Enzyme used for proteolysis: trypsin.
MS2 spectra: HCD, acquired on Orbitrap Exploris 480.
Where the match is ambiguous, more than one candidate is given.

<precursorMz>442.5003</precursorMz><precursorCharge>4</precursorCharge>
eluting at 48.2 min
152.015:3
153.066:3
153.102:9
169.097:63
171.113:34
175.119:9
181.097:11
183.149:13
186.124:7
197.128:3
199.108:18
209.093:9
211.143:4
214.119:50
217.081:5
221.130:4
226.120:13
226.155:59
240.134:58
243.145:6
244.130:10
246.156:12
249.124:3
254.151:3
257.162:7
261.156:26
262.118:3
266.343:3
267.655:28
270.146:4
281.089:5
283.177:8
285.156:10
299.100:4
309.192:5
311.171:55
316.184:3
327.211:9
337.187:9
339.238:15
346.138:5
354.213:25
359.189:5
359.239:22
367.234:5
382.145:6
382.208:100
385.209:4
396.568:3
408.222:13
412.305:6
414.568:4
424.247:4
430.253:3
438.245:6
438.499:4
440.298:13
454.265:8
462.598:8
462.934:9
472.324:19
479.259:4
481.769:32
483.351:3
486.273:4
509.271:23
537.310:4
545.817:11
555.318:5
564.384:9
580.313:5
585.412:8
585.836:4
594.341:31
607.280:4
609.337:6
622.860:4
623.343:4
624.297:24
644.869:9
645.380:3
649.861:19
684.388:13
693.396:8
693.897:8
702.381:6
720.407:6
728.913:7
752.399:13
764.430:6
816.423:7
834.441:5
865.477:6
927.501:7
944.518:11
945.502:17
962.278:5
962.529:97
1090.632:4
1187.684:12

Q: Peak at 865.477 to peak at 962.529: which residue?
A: A difference of 97.052 is observed; it matches proline (P), residue mass 97.053.

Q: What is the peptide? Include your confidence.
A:
- PAAAAPTPKPLKDTFNK, high

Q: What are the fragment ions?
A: 169.097 -> b2; 171.113 -> internal PT-CO; 181.097 -> internal PT-H2O; 183.149 -> internal PL-CO; 199.108 -> internal PT; 211.143 -> internal PL; 214.119 -> internal AAA; 217.081 -> internal DT; 221.130 -> internal TF-CO; 226.155 -> internal PK; 240.134 -> b3; 243.145 -> y2-H2O; 244.130 -> y2-NH3; 249.124 -> internal TF; 261.156 -> y2; 262.118 -> internal FN; 270.146 -> internal APT; 283.177 -> a4; 285.156 -> internal AAAA; 311.171 -> b4; 339.238 -> internal KPL; 354.213 -> a5; 382.208 -> b5; 396.568 -> y10^3+; 408.222 -> y3; 430.253 -> y11^3+; 438.245 -> precursor-NH3^4+; 438.499 -> precursor-NH3^4+ iso1; 454.265 -> internal PLKD; 462.598 -> y12^3+; 462.934 -> y12^3+ iso1; 479.259 -> b6; 481.769 -> y8^2+; 486.273 -> y13^3+; 509.271 -> y4; 537.310 -> y9-NH3^2+; 545.817 -> y9^2+; 564.384 -> internal PKPLK; 580.313 -> b7; 585.836 -> y10-NH3^2+; 594.341 -> y10^2+; 607.280 -> y5-NH3; 624.297 -> y5; 644.869 -> y11^2+; 684.388 -> y12-H2O^2+; 693.396 -> y12^2+; 693.897 -> y12^2+ iso1; 702.381 -> internal PLKDTF; 720.407 -> y13-NH3^2+; 728.913 -> y13^2+; 752.399 -> y6; 764.430 -> y14^2+; 865.477 -> y7; 944.518 -> y8-H2O; 945.502 -> y8-NH3; 962.529 -> y8; 1090.632 -> y9; 1187.684 -> y10

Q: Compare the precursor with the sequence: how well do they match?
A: Theory gives m/z 442.5004; the error is then -0.3 ppm.